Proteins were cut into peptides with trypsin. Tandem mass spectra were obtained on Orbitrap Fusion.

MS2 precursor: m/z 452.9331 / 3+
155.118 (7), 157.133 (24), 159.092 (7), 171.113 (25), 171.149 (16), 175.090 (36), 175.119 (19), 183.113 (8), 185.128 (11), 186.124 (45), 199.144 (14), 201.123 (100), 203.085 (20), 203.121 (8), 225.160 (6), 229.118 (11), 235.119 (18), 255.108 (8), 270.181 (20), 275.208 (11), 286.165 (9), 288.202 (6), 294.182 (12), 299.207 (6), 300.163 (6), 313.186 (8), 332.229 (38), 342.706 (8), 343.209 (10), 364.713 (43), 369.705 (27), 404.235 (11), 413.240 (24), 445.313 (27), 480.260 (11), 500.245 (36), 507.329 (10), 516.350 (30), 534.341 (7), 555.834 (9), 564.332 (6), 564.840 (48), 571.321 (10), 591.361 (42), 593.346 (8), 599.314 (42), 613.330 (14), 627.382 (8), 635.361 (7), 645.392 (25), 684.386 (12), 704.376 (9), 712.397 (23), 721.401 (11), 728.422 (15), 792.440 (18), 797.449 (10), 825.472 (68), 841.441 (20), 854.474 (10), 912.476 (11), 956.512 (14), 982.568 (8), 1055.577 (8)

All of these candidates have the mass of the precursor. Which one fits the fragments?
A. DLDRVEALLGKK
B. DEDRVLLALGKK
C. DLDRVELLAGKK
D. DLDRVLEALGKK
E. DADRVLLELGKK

DLDRVLEALGKK (D). Matching the b and y ions to the spectrum gives 10 for A, 6 for B, 10 for C, 14 for D and 4 for E.

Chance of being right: 99%
Fragment assignments: a2 201.123, y10^2 564.840, b5 599.314, y3 332.229, b4 500.245, y5 516.350, y4 445.313, y6 645.392, internal VLEA 413.240, b6 712.397, b7 841.441, b2 229.118, b8 912.476, y2 275.208, a5 571.321, y9^2 507.329, y10-H2O^2 555.834, y6-H2O 627.382, internal LGK 299.207, b5^2 300.163
Another precursor seems to contribute: LAQLWFK/2 at m/z 453.27, with b2 185.128, y2 294.182, b3 313.186, y3 480.260, y4 593.346, y5 721.401, y6 792.440